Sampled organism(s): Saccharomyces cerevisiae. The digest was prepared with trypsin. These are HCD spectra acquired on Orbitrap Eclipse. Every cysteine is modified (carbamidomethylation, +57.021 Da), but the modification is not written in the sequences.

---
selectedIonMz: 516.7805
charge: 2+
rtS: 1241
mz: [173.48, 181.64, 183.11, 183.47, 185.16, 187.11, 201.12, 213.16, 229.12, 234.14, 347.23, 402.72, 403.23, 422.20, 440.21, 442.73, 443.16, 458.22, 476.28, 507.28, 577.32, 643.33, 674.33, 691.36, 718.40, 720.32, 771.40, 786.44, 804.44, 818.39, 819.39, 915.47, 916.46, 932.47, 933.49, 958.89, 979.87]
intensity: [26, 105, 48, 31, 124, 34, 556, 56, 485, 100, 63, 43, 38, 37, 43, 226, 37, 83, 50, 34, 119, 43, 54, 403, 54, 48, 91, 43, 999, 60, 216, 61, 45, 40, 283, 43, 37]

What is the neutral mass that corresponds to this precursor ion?
1031.546 Da. Working: subtract the proton mass 1.00728 from the m/z, then multiply by 2.

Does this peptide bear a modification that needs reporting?
No.

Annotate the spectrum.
[(201.12, "a2"), (229.12, "b2"), (234.14, "y2"), (347.23, "y3"), (402.72, "y7++"), (458.22, "internal EINT"), (577.32, "y5"), (674.33, "y6-NH3"), (691.36, "y6"), (804.44, "y7"), (915.47, "y8-H2O"), (916.46, "y8-NH3"), (933.49, "y8")]

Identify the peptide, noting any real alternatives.
#1 VEINTEISK | very strong, 99%

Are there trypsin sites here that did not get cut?
Missed sites: 0.